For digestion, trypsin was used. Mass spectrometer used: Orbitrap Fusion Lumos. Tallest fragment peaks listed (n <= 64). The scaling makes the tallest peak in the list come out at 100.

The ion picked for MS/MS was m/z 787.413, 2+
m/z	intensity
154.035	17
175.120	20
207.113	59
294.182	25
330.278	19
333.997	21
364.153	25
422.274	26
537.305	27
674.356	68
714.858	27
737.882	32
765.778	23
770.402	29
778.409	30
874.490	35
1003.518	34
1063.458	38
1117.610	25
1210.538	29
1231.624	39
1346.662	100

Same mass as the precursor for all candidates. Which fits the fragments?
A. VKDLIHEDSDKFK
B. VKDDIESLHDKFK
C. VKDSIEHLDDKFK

VKDDIESLHDKFK, candidate B. How many b and y ions match? 6 for A, 9 for B and 6 for C.

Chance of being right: 99%
Explained peaks: 294.182 [y2]; 422.274 [y3]; 537.305 [y4]; 674.356 [y5]; 737.882 [y12²⁺]; 778.409 [precursor-H2O²⁺]; 874.490 [y7]; 1003.518 [y8]; 1231.624 [y10]; 1346.662 [y11]